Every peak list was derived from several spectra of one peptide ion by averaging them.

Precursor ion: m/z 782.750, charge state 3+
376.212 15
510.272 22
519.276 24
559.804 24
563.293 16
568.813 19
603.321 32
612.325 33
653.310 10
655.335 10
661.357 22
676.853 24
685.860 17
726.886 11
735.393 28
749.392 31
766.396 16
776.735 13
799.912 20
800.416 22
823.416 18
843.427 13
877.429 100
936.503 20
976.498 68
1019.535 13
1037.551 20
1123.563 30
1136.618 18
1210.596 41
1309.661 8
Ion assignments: 376.212 [y4]; 661.357 [y6 +VW]; 877.429 [y8 +ES]; 976.498 [y9 +V]; 1123.563 [y10 +F]; 1210.596 [y11 +S]; 1309.661 [y12 +V]; 655.335 [y12^2+]; 653.310 [b6]; 766.396 [b7 +I]; 823.416 [b8 +G]; 936.503 [b9 +L]; 1037.551 [b10 +T]; 519.276 [b10^2+]; 1136.618 [b11 +V]; 568.813 [b11^2+]; 612.325 [b12^2+ +S]; 685.860 [b13^2+ +F]; 735.393 [b14^2+ +V]; 799.912 [b15^2+ +E]; 843.427 [b16^2+ +S]; 1019.535 [b10-18]; 510.272 [b10-18^2+]; 559.804 [b11-18^2+]; 603.321 [b12-18^2+]; 676.853 [b13-18^2+]; 726.886 [b14-17^2+]; 776.735 [precursor-18^3+]; 800.416 [b15^2+ iso1]
Rank 1: PKPDNTIGLTVSFVESVWSAAK, probability 0.99
Modifications: none
Monoisotopic mass: 2345.2267 Da
Matched intensity: 94%
Residues the ladder does not order: P1-T6, V17-W18, S19-K22

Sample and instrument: The origin of the sample is Zea mays. Fragmentation: CID.